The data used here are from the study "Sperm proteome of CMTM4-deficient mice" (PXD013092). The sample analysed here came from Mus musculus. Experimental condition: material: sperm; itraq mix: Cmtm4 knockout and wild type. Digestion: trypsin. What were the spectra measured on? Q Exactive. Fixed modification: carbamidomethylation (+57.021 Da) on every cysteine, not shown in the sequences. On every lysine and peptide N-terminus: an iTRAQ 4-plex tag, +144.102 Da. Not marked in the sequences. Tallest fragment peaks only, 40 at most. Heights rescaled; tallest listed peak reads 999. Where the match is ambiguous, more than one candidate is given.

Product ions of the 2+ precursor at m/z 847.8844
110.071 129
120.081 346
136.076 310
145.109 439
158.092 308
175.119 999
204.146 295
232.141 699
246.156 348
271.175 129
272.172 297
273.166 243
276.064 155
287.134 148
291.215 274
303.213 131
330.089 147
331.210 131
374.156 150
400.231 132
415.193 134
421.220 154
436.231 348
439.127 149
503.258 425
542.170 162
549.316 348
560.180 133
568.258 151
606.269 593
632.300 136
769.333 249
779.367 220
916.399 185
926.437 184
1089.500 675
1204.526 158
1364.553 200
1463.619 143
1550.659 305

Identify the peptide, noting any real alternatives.
SVCDYFFEAQER
Certainty: very strong
Not ruled out: none close

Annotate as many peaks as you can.
175.12 → y1
232.14 → b1
1089.50 → y8
606.27 → b4
145.11 → whole tag
503.26 → y4
120.08 → imm F
136.08 → imm Y
158.09 → y1-NH3
204.15 → a1
769.33 → b5
779.37 → y6
1364.55 → y10
916.40 → b6
926.44 → y7
1204.53 → y9
276.06 → int CD
439.13 → int CDY
287.13 → y2-NH3
1463.62 → y11
632.30 → y5
415.19 → y3-NH3
331.21 → b2
303.21 → a2

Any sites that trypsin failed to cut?
No.